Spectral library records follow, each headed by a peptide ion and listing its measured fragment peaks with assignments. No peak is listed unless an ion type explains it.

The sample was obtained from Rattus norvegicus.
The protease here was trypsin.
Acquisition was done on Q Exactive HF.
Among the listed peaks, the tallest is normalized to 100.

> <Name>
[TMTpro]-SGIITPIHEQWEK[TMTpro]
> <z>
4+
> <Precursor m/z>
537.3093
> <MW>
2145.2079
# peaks
(1566.852 8) <b11>
(1380.784 14) <b10>
(1370.739 40) <y8>
(1252.722 12) <b9>
(1160.602 43) <y6>
(1023.543 34) <y5>
(894.500 32) <y4>
(877.474 16) <y4-NH3>
(876.490 12) <y4-H2O>
(766.442 56) <y3>
(605.304 12) <PIHEQ internal>
(580.363 58) <y2>
(562.351 14) <b3>
(477.246 8) <PIHE internal>
(451.320 100) <y1>
(395.168 7) <HEQ internal>
(377.157 7) <HEQ-H2O internal>
(348.203 9) <PIH internal>
(305.215 20) <cleaved tag>
(267.109 18) <HE internal>
(159.092 34) <imm W>
(110.071 66) <imm H>
Match confidence: 98%

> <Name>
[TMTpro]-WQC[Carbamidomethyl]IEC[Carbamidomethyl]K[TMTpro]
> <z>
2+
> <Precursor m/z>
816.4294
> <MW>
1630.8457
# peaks
(1181.541 23) <b6>
(1153.546 13) <a6>
(1141.565 47) <y6>
(1123.551 14) <y6-H2O>
(1021.509 57) <b5>
(1013.508 54) <y5>
(892.467 20) <b4>
(864.472 24) <a4>
(854.479 15) <y4 iso1>
(853.478 14) <y4>
(779.383 63) <b3>
(751.388 23) <a3>
(740.393 69) <y3>
(619.351 45) <b2>
(611.350 51) <y2>
(491.294 60) <b1>
(463.299 42) <a1>
(451.320 100) <y1>
(305.214 69) <cleaved tag>
Match confidence: 99%

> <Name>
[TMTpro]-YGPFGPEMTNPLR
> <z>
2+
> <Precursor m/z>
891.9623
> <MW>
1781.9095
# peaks
(1782.917 100) <p>
(1398.670 5) <b10>
(1315.648 28) <y12>
(1298.627 3) <y12-NH3>
(1258.626 14) <y11>
(1183.578 2) <b8>
(1161.576 3) <y10>
(1052.537 6) <b7>
(1014.504 9) <y9>
(957.481 6) <y8>
(826.442 7) <b5>
(769.420 7) <b4>
(741.425 3) <a4>
(731.386 8) <y6>
(525.299 9) <b2>
(468.278 16) <b1>
(440.283 9) <a1>
(385.256 5) <y3>
(368.229 5) <y3-NH3>
(305.214 11) <cleaved tag>
(175.119 9) <y1>
(136.076 4) <imm Y>
(120.081 5) <imm F>
Match confidence: 99%